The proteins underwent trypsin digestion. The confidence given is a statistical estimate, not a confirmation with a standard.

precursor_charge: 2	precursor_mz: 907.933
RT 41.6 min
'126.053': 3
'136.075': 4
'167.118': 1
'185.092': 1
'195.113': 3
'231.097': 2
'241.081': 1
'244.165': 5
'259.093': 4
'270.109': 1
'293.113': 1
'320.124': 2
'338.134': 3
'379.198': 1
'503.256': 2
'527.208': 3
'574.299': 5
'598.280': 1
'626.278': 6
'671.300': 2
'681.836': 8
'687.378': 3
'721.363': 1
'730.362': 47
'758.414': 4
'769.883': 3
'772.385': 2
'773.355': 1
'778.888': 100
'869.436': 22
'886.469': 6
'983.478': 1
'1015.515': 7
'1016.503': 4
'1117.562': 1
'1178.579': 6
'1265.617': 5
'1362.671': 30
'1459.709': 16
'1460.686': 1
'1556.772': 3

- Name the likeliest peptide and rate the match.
  EEPPPSYEQAIASSGPR
ID confidence: 99%
Other possibilities: -

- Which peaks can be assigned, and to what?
  503.256 -> y5, 574.299 -> y6, 687.378 -> y7, 758.414 -> y8, 886.469 -> y9, 1015.515 -> y10, 1178.579 -> y11, 1265.617 -> y12, 1362.671 -> y13, 681.836 -> y13++, 1459.709 -> y14, 730.362 -> y14++, 1556.772 -> y15, 778.888 -> y15++, 259.093 -> b2, 721.363 -> y14-H2O++, 769.883 -> y15-H2O++, 241.081 -> b2-H2O, 338.134 -> b3-H2O, 231.097 -> a2, 167.118 -> PP-CO internal, 185.092 -> PS internal, 195.113 -> PP internal, 293.113 -> YE internal, 379.198 -> PPPS internal, 671.300 -> PPPSYE internal, 136.075 -> Imm-Y

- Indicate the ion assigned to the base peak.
  The signal at m/z 778.888 is annotated y15++: the last 15 residues (PPPSYEQAIASSGPR), charge 2+.

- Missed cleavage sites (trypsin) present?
  None were missed.